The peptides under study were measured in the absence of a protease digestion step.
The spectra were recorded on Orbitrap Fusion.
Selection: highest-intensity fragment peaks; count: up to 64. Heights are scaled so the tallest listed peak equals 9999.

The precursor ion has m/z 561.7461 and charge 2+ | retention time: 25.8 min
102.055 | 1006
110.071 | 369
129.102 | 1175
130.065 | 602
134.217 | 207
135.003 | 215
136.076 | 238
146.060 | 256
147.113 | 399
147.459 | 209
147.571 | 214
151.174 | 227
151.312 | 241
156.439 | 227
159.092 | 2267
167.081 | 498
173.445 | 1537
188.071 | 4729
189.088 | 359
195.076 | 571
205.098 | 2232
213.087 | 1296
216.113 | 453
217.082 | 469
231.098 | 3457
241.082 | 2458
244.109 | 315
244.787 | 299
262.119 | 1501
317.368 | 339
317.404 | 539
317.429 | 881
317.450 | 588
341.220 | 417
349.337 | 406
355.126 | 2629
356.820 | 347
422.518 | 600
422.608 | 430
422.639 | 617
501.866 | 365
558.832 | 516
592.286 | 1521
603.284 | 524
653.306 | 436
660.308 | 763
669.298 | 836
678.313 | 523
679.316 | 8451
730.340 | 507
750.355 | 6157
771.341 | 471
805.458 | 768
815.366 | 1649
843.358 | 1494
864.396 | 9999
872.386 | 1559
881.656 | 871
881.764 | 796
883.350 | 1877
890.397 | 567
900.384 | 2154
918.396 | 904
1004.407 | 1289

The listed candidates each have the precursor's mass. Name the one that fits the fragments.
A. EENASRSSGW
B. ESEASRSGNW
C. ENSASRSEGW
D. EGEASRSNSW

The answer is A. The counts of b and y ions that match are 7 for A, 4 for B, 3 for C and 2 for D.

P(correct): 0.99
Identified fragments: 205.098 (y1), 262.119 (y2), 592.286 (y5), 679.316 (y6), 750.355 (y7), 864.396 (y8), 918.396 (b9), 244.109 (y2-H2O), 241.082 (b2-H2O), 355.126 (b3-H2O), 669.298 (b6-H2O), 843.358 (b8-H2O), 900.384 (b9-H2O), 102.055 (a1), 231.098 (a2), 890.397 (a9), 159.092 (immonium W)